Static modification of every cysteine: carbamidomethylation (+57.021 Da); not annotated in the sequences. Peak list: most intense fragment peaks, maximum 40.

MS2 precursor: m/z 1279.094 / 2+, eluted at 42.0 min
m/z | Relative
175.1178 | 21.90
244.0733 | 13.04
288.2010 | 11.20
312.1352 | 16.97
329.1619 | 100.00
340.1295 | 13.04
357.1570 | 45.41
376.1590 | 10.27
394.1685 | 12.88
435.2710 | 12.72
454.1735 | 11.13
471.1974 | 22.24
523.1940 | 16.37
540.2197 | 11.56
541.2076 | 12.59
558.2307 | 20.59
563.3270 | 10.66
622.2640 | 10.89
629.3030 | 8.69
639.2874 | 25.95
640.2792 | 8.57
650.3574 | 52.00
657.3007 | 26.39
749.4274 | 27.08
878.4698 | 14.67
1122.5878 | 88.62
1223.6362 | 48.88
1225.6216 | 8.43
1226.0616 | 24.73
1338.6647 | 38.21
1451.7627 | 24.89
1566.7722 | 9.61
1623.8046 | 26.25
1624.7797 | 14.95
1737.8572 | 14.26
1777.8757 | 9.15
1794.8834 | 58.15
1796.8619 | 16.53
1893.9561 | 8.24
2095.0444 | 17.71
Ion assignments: 175.1178 y1; 288.2010 y2; 435.2710 y3; 563.3270 y4; 650.3574 y5; 749.4274 y6; 878.4698 y7; 1122.5878 y9; 1223.6362 y10; 1338.6647 y11; 1451.7627 y12; 1566.7722 y13; 1623.8046 y14; 1737.8572 y15; 1794.8834 y16; 1893.9561 y17
ID: [Acetyl]-M[Oxidation]CINSVGNGDIDTPFEVSQFLR (99%)
Explained intensity: 49% | Measured neutral mass: 2556.173 Da

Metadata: This one is from Homo sapiens. Experimental condition: material: primary proximal tubular epithelial cells; method: SILAC spike-in (heavy reference), Q Exactive. The fragments were produced by HCD.